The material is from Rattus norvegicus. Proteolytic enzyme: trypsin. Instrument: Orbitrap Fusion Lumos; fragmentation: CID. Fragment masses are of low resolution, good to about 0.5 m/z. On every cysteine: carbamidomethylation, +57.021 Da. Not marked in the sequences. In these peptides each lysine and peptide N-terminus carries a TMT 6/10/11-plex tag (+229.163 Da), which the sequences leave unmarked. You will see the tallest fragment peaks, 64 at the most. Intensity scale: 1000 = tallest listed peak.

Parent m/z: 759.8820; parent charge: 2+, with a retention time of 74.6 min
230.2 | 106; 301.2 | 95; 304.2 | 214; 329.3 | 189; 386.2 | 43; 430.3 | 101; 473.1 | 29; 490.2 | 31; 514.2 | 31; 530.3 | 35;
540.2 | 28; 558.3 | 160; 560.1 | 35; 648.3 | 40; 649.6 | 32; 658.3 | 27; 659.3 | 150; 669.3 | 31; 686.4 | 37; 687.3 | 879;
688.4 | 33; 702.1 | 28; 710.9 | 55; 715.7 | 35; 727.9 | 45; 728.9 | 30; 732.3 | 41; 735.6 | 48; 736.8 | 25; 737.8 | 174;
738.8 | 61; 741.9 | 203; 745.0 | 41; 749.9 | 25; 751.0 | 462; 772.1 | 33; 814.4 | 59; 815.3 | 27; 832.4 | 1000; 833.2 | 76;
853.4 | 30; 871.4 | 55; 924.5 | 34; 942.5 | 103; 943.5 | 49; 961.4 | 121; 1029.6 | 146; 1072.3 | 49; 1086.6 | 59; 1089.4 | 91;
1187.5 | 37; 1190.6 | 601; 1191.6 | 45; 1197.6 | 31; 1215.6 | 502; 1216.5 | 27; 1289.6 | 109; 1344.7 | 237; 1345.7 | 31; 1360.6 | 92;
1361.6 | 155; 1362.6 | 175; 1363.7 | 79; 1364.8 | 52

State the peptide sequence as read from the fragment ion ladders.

For the precursor at m/z 759.8820 in charge state 2+, the neutral mass is 1517.749 Da.

y series, C-terminal end first, starting from the mass of water plus a proton (19.018):
y2 304.2: +285.2 = a gap, perhaps E + R, or V + W
y(n) 490.2: +186.0 = a gap, perhaps W, or A + D, or E + G, or S + V
y(n) 648.3: +158.1 = a gap, perhaps A + S, or G + T
y(n) 832.4: +184.1 = a gap, perhaps A + L/I, or P + S
y(n) 961.4: +129.0 = E
y(n) 1089.4: +128.0 = Q
y(n) 1190.6: +101.2 = T
From the last y ion up to MH+: 328.2 = V with the terminal +229.16

b ions in order from the N-terminus, measured from a proton (1.007):
b1 329.3: +328.3 = V with the terminal +229.16
b2 430.3: +101.0 = T
b3 558.3: +128.0 = Q
b4 687.3: +129.0 = E
b6 871.4: +184.1 = a gap, perhaps A + L/I, or P + S
b7 942.5: +71.1 = A
b8 1029.6: +87.1 = S
b9 1086.6: +57.0 = G
b10 1215.6: +129.0 = E
b11 1344.7: +129.1 = E
The last b ion falls 156.0 short of MH+ minus water, which corresponds to R

These steps get as far as VTQE[184.1 Da]ASGEER, leaving the gaps open.

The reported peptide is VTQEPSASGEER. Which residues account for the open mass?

184.1: PS, 184.085 by calculation
The whole peptide comes to 1517.752 Da, against 1517.749 measured.

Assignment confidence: 99%
Peak annotations:
a1+ 301.2
y2+ 304.2
b1+ 329.3
b2+ 430.3
y4-NH3+ 473.1
y4+ 490.2
a3+ 530.3
b3+ 558.3
y6+ 648.3
a4+ 659.3
b4+ 687.3
b4+ isotope 688.4
p-H2O++ 751.0
y8-H2O+ 814.4
y8+ 832.4
y8+ isotope 833.2
b6-H2O+ 853.4
b6+ 871.4
b7-H2O+ 924.5
b7+ 942.5
y9+ 961.4
b8+ 1029.6
b9+ 1086.6
y10+ 1089.4
y11+ 1190.6
y11+ isotope 1191.6
b10-H2O+ 1197.6
b10+ 1215.6
b10+ isotope 1216.5
b11+ 1344.7
b11+ isotope 1345.7